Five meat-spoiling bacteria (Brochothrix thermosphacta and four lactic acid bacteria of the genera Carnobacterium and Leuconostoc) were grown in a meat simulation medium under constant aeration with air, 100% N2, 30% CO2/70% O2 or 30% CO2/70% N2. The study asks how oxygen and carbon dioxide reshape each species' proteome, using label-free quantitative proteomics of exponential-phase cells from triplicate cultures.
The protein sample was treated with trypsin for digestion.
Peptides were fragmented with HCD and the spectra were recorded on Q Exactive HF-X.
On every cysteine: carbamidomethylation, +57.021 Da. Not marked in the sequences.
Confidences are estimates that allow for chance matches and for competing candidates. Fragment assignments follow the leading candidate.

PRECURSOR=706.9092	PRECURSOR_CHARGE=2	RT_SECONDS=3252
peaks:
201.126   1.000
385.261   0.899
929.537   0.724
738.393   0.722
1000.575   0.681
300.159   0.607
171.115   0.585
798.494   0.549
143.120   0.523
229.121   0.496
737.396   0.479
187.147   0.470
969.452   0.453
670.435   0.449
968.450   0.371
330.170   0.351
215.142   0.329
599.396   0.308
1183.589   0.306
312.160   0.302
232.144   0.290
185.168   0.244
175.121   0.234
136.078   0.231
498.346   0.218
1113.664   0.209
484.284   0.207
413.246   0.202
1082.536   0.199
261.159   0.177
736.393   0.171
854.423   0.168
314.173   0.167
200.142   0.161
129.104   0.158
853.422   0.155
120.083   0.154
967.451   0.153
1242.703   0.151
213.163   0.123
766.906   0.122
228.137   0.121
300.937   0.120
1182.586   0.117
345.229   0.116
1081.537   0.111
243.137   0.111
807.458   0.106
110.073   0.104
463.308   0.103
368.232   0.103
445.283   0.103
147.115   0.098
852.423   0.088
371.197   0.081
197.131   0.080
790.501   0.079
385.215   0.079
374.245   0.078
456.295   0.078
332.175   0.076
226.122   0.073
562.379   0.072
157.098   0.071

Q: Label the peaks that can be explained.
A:
m/z 175.121: y(1)
m/z 385.261: y(3)
m/z 498.346: y(4)
m/z 599.396: y(5)
m/z 670.435: y(6)
m/z 798.494: y(7)
m/z 929.537: y(8)
m/z 1000.575: y(9)
m/z 1113.664: y(10)
m/z 1242.703: y(11)
m/z 171.115: b(2)
m/z 300.159: b(3)
m/z 413.246: b(4)
m/z 484.284: b(5)
m/z 368.232: y(3)-17
m/z 143.120: a(2)
m/z 314.173: int(ELA)

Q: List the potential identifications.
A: AVELAMQATIPLR
Posterior probability: 99%

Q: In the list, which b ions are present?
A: b2, b3, b4 and b5.

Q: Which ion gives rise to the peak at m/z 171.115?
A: m/z 171.115 is assigned as b(2), that is, the first 2 residues (AV), charge 1+.

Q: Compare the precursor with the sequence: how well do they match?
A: The calculated m/z equals 706.9001; accordingly, the error equals +12.8 ppm.

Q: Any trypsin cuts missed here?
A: The peptide contains none.